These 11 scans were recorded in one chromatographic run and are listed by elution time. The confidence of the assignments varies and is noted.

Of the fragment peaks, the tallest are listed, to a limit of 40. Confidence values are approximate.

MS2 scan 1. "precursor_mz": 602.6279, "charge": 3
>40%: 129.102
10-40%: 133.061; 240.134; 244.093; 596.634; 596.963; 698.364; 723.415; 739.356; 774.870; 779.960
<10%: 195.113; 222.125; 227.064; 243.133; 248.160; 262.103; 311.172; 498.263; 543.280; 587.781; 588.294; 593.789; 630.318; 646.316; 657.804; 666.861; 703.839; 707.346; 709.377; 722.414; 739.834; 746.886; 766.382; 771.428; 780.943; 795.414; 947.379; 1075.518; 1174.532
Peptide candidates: {"EKAADESERGMKVIEN": "strong, 90%"}
Elemental formula: C73H124N22O29S
Labelled peaks:
133.061 → y1
240.134 → b2-H2O
244.093 → y2-H2O
262.103 → y2
311.172 → b3-H2O
596.634 → precursor-H2O+++
596.963 → precursor-NH3+++
646.316 → y11++
657.804 → b12-H2O++
703.839 → y12++
707.346 → b13-H2O++
739.356 → y13++
774.870 → y14++

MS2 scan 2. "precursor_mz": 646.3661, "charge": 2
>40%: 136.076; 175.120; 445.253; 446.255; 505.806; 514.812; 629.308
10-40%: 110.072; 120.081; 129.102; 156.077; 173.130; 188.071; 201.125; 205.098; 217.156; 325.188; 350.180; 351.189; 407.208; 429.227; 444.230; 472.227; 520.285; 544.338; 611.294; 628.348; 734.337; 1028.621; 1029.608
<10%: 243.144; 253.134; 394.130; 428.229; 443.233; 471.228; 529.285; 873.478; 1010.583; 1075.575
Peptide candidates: no confident match

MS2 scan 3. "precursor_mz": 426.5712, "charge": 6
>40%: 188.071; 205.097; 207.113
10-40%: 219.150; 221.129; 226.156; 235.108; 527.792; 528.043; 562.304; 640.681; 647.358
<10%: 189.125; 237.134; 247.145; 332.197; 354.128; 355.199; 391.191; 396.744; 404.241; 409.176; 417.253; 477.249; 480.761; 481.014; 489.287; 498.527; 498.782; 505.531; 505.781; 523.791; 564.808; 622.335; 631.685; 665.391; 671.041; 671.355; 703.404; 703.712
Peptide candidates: {"ISFVPKETGEHLVHVKKNGQHVA": "weak, 60%"}
Labelled peaks:
189.125 → y2
665.391 → y12++
671.041 → y18+++

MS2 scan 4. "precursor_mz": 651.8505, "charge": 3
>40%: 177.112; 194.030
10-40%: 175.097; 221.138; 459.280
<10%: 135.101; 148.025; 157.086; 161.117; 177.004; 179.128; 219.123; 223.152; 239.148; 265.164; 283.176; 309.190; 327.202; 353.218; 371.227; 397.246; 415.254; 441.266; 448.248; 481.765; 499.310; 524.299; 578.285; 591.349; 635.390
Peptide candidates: no confident match

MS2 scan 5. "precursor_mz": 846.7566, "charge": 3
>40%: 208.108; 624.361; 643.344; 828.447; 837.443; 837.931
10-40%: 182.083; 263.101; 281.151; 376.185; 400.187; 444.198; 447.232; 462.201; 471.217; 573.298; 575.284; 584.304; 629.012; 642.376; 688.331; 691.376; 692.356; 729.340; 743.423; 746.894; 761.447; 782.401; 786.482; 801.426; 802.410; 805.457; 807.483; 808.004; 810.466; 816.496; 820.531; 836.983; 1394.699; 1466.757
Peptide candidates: {"ENNEGGKKKPVQAPRMGTFMGVY": "very weak, 35%"}
Labelled peaks:
182.083 → y1
281.151 → y2

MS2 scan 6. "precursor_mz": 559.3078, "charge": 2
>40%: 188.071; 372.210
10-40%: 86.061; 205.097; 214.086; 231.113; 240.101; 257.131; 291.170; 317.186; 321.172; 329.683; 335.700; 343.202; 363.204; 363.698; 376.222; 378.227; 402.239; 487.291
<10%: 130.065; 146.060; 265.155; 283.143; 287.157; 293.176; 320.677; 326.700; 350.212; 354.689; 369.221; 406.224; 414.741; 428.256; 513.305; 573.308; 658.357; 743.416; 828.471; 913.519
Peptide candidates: no peptide assigned

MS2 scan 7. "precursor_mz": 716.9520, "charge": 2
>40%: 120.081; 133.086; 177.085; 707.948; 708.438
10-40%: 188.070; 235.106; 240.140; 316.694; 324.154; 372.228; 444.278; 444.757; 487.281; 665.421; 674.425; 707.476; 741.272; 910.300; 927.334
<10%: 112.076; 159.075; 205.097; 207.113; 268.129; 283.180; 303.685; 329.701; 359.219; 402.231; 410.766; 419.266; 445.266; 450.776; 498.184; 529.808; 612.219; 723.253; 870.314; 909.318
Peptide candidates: none found

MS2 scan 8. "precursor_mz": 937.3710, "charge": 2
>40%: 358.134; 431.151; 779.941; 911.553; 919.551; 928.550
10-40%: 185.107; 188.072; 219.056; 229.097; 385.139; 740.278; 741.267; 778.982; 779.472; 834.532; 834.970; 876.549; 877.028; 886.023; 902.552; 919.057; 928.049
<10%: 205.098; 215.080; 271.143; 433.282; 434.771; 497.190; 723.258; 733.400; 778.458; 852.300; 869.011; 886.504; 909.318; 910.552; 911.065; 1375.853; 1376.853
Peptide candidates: none found

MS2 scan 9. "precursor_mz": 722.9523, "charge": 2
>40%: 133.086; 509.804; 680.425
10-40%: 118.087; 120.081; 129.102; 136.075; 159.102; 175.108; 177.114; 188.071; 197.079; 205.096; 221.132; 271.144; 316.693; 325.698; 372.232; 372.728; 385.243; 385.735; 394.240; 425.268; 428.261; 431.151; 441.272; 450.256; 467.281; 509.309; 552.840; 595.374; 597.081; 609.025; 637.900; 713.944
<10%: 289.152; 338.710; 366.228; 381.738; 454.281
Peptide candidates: no confident match

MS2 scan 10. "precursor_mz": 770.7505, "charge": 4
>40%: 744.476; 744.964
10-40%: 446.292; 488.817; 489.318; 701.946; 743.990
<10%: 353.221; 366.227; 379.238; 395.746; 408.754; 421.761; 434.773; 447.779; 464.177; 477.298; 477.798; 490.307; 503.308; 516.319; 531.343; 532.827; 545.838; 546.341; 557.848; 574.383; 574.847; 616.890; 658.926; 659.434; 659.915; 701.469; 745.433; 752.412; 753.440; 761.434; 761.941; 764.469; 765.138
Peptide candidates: not identified

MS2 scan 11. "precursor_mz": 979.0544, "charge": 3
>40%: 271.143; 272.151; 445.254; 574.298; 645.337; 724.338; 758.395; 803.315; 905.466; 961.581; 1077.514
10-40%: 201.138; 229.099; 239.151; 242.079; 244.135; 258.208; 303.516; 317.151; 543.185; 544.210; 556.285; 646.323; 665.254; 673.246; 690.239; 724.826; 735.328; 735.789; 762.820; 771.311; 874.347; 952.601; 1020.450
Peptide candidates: no confident match

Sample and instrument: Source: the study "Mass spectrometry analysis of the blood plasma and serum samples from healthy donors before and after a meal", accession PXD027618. The sample originates from Homo sapiens. Sample details: material: blood serum; clinical group: healthy; extract: endogenous peptides (below 10 kDa ultrafiltrate, C18 desalted). Enzyme: none (no digestion step). For these measurements the instrument was Q Exactive HF.